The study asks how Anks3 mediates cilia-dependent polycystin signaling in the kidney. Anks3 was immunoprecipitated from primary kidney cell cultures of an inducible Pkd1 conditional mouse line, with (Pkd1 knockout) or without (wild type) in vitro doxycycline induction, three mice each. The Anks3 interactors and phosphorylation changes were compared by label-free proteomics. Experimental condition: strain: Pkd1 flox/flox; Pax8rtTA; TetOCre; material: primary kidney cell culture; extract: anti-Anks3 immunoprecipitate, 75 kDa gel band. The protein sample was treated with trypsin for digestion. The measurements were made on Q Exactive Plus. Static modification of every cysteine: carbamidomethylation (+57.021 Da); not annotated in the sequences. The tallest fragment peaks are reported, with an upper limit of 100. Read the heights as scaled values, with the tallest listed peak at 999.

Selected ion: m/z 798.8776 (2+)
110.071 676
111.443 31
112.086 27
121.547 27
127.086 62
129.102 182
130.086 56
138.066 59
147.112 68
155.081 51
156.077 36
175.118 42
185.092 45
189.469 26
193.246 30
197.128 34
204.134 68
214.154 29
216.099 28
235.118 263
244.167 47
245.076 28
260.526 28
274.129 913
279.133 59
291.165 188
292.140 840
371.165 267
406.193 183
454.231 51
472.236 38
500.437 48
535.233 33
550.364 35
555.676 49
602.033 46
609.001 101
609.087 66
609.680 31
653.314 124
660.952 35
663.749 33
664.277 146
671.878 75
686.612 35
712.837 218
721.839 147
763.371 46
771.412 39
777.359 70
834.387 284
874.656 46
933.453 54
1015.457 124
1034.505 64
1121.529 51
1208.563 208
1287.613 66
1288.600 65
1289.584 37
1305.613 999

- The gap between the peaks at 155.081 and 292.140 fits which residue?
  The interval measures 137.059 and matches histidine (H), residue mass 137.059.

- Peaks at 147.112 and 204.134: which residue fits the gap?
  The separation is 57.022, consistent with glycine (G) at residue mass 57.021.

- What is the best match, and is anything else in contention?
  GPHPSSTVGLEEDSGK (prob. 99%)

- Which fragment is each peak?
  147.11 (y1), 204.13 (y2), 291.17 (y3), 406.19 (y4), 535.23 (y5), 664.28 (y6), 777.36 (y7), 834.39 (y8), 933.45 (y9), 1034.51 (y10), 1121.53 (y11), 1208.56 (y12), 1305.61 (y13), 653.31 (y13++), 721.84 (y14++), 155.08 (b2), 292.14 (b3), 763.37 (b8), 129.10 (y1-H2O), 130.09 (y1-NH3), 1287.61 (y13-H2O), 712.84 (y14-H2O++), 274.13 (b3-H2O), 127.09 (a2), 185.09 (int. PS), 235.12 (int. PH), 245.08 (int. ED), 472.24 (int. PSSTV), 110.07 (H immonium)

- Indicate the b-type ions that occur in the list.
  b2, b3 and b8.